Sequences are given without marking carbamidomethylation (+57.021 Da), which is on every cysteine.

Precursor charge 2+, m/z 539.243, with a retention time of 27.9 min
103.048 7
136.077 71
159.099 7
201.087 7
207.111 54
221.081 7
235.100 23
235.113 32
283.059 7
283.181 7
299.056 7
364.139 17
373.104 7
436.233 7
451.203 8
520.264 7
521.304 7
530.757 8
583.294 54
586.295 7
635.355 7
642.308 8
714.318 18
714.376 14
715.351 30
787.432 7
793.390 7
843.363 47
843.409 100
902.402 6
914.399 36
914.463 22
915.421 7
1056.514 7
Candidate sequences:
#1 YAEMFNFR	0.99
Chemical formula: C50H68N12O13S; Intensity explained: 50%; Backbone bonds with an ion: 5 of 7; Measured neutral mass: 1076.471 Da
Fragment ions: Imm-Y = 136.077 | a2 = 207.111 | b2 = 235.113 | b3 = 364.139 | y3 = 436.233 | y4 = 583.294 | y5 = 714.318 | y6 = 843.363 | y7 = 914.399

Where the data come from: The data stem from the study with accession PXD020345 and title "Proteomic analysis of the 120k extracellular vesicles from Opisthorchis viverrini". Taxonomy: Opisthorchis viverrini. Conditions of this sample: material: 120k extracellular vesicles from adult worm excretory/secretory products; medium: RPMI 1640 with 1% glucose; extract: intravesicular cargo proteins (sonication release); fraction: gel slice 1. Digestion protease: trypsin. Instrument for these spectra: TripleTOF 6600.